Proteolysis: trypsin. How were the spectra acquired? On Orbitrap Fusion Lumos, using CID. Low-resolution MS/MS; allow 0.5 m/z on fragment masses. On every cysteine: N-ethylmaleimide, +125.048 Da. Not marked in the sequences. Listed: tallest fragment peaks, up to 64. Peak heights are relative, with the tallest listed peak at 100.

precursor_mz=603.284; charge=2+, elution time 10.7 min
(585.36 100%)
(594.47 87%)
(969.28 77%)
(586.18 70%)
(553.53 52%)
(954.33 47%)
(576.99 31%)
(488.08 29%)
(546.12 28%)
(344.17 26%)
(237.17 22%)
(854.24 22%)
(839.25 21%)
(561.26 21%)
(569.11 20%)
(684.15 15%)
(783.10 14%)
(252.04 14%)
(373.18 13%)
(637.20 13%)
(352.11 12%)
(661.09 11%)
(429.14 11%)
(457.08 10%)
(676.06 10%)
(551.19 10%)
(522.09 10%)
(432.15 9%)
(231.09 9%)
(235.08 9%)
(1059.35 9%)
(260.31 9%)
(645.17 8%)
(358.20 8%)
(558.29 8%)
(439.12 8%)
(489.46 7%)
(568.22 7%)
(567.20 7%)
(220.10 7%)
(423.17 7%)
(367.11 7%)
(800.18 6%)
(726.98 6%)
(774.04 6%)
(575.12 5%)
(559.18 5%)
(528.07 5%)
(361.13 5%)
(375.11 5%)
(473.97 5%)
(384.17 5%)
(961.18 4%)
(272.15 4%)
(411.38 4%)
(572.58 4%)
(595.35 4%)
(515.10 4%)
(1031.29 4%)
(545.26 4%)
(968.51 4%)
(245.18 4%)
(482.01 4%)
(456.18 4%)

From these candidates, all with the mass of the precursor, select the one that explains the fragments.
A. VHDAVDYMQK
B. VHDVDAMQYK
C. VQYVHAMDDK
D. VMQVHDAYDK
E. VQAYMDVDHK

A

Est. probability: 0.99
Explained peaks:
y4 569.11
y5 684.15
y6 783.10
y7 854.24
y8 969.28
y9++ 553.53
b3 352.11
b4 423.17
b5 522.09
b6 637.20
b7 800.18
b9 1059.35
y4-H2O 551.19
a9 1031.29
p-H2O++ 594.47